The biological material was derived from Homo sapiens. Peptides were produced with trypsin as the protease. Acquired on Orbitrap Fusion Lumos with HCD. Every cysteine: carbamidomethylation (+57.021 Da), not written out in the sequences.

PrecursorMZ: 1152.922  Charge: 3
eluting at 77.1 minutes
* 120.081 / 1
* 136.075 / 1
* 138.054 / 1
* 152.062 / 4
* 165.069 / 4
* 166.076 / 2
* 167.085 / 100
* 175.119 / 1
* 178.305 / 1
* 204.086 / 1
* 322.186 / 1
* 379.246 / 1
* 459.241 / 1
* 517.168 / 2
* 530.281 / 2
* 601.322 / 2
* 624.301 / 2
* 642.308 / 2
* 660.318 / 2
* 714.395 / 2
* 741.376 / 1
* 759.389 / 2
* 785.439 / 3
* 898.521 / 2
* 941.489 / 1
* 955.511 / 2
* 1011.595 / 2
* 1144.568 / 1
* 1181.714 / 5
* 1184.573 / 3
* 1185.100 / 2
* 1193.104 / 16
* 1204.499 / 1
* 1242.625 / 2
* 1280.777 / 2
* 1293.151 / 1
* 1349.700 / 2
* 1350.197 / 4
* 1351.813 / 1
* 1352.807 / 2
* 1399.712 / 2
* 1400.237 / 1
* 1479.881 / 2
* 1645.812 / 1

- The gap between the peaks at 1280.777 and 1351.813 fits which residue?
  The gap is 71.036, which matches alanine (A), residue mass 71.037.

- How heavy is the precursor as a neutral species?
  First m/z − 1.00728, then × 3: 3455.744 Da.

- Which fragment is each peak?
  [(175.119, "y1"), (322.186, "y2"), (459.241, "y3"), (530.281, "y4"), (601.322, "y5"), (714.395, "y6"), (785.439, "y7"), (898.521, "y8"), (1011.595, "y9"), (1181.714, "y11"), (1280.777, "y12"), (1351.813, "y13"), (1479.881, "y14"), (1144.568, "y22(2+)"), (1193.104, "y23(2+)"), (1242.625, "y24(2+)"), (1293.151, "y25(2+)"), (1349.700, "y26(2+)"), (660.318, "b7"), (759.389, "b8"), (1184.573, "y23-17(2+)"), (642.308, "b7-18"), (741.376, "b8-18"), (955.511, "b10-18"), (517.168, "internal PCGSD"), (120.081, "immonium F"), (1350.197, "y26(2+) iso1"), (1352.807, "y13 iso1")]

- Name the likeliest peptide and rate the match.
  * AASTESLVLTVPCGSDSTNSQAVGLLLALAAHFR, 0.99

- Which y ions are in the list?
  y1, y2, y3, y4, y5, y6, y7, y8, y9, y11, y12, y13, y14, y22, y23, y24, y25 and y26.

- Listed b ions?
  b7 and b8.

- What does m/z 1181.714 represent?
  At m/z 1181.714: y11, corresponding to the last 11 residues (GLLLALAAHFR), charge 1+.

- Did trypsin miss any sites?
  No.